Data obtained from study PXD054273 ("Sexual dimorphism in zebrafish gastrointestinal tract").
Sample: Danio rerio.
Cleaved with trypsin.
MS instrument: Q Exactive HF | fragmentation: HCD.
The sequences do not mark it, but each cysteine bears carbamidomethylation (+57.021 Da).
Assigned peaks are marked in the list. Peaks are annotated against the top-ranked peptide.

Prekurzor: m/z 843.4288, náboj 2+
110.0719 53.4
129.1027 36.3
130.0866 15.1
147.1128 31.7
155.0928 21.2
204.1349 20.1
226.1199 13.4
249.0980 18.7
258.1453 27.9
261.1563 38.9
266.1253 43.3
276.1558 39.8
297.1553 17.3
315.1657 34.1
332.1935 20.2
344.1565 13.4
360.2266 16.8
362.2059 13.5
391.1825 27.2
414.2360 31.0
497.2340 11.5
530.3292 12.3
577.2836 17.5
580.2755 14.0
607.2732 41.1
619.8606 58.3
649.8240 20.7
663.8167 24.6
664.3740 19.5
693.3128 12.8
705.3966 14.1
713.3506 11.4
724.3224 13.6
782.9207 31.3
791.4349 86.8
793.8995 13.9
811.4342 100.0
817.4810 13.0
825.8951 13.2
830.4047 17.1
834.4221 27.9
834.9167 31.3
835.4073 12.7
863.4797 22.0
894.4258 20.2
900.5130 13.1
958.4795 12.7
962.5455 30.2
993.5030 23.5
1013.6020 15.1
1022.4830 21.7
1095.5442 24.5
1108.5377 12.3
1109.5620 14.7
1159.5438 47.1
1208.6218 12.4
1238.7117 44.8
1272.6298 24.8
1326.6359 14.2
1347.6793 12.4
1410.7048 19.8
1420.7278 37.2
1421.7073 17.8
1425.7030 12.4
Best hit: no confident match
Measured neutral mass: 1684.843 Da